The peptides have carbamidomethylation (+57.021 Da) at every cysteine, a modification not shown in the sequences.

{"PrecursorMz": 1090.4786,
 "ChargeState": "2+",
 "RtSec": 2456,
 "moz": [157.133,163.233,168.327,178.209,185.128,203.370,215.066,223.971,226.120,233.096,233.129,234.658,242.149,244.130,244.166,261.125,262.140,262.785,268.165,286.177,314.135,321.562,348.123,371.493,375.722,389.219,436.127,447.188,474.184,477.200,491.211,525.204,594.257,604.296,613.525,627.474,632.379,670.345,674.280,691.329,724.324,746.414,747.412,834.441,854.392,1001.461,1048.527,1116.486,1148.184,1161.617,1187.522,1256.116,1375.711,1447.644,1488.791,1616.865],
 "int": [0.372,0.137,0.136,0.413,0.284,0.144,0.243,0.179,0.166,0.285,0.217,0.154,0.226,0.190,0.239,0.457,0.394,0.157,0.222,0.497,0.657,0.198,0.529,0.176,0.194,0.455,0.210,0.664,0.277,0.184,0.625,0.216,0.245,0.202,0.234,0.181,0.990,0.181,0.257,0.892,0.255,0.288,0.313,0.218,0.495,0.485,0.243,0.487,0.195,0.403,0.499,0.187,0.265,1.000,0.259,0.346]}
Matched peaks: y2+ +DK 262.14, y4+ +ND 491.21, y5+ +I 604.30, y6+ +S 691.33, y7+ +Y 854.39, y8+ +F 1001.46, y9+ +D 1116.49, y10+ +A 1187.52, y12+ +PY 1447.64, y12++ 724.32, b2+ +AL 185.13, b3+ +T 286.18, y2-H2O+ 244.13, y4-NH3+ 474.18, b3-H2O+ 268.17, a2+ 157.13, int(TMD) 348.12, int(PYAD) 447.19, int(PYADF) 594.26
Possible sequences: {"ALTMDSNPYADFYSINDDK": "confident"}
Formula: C95H138N22O35S; Theoretical neutral mass: 2178.9416 Da; Precursor mass error: +0.5 ppm; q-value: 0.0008; Species: Flavobacterium johnsoniae; Observed mass: 2178.943 Da; Cleavage: one end was not made by the enzyme; Residues the ladder does not order: A1-L2, M4-N7, P8-Y9, N16-D17, D18-K19

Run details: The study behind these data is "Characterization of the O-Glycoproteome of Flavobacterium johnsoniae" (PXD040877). The sample is from Flavobacterium johnsoniae UW101. The protein sample was treated with trypsin for digestion. The experiment used Orbitrap Fusion Lumos as its mass spectrometer.